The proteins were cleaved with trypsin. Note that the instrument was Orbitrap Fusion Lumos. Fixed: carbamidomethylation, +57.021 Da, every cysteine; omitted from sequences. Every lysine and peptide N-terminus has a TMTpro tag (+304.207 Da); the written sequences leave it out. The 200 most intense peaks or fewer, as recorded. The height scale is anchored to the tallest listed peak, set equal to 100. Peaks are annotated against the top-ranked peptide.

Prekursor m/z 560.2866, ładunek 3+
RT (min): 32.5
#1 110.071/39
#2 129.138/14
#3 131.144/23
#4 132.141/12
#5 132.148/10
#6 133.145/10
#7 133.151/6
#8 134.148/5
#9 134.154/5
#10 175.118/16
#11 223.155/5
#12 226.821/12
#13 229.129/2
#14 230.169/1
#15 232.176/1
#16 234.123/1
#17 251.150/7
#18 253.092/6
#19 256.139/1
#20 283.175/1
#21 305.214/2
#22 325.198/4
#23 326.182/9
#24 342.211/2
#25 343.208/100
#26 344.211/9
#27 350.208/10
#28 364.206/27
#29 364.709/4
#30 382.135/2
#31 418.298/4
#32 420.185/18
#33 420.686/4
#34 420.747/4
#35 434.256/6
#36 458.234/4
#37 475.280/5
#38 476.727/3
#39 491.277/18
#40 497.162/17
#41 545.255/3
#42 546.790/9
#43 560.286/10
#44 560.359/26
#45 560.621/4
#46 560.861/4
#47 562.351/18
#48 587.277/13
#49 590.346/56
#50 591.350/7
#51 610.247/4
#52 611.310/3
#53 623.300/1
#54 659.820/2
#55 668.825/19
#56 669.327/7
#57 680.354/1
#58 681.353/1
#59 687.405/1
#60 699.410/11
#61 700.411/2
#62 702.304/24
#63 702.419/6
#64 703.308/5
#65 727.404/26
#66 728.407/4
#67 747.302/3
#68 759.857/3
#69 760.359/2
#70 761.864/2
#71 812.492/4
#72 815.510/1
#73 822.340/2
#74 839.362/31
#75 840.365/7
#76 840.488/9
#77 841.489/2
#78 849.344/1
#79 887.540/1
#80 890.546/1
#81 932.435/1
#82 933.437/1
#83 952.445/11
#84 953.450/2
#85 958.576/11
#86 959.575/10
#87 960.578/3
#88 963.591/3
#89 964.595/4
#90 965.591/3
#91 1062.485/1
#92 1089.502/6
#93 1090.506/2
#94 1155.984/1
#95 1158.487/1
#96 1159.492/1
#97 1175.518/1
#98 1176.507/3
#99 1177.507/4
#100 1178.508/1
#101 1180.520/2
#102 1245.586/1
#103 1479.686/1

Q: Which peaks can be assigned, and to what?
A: 175.118 y1, 343.208 y3, 458.234 y4, 587.277 y5, 702.304 y6, 839.362 y7, 420.185 y7++, 952.445 y8, 476.727 y8++, 1089.502 y9, 545.255 y9++, 1245.586 y11, 623.300 y11++, 434.256 b1, 491.277 b2, 590.346 b3, 727.404 b4, 364.206 b4++, 840.488 b5, 420.747 b5++, 546.790 b7++, 611.310 b8++, 668.825 b9++, 229.129 y2-NH3, 325.198 y3-H2O, 326.182 y3-NH3, 822.340 y7-NH3, 659.820 b9-H2O++, 562.351 a3, 699.410 a4, 812.492 a5, 560.286 precursor+++, 223.155 internal HL-CO, 251.150 internal HL, 253.092 internal HD, 382.135 internal HDE, 497.162 internal HDED, 110.071 immonium H, 305.214 intact tag, 129.138 reporter ion, 131.144 reporter ion, 132.141 reporter ion, 132.148 reporter ion, 133.145 reporter ion, 133.151 reporter ion, 134.148 reporter ion, 134.154 reporter ion, 344.211 y3 iso1, 364.709 b4++ iso1, 420.686 y7++ iso1, 560.621 precursor+++ iso1, 591.350 b3 iso1, 669.327 b9++ iso1, 700.411 a4 iso1, 703.308 y6 iso1, 728.407 b4 iso1, 840.365 y7 iso1, 841.489 b5 iso1, 953.450 y8 iso1, 1090.506 y9 iso1

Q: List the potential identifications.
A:
1. EGVHLHDEDPAR | near certain, 99%

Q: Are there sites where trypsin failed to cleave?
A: Zero.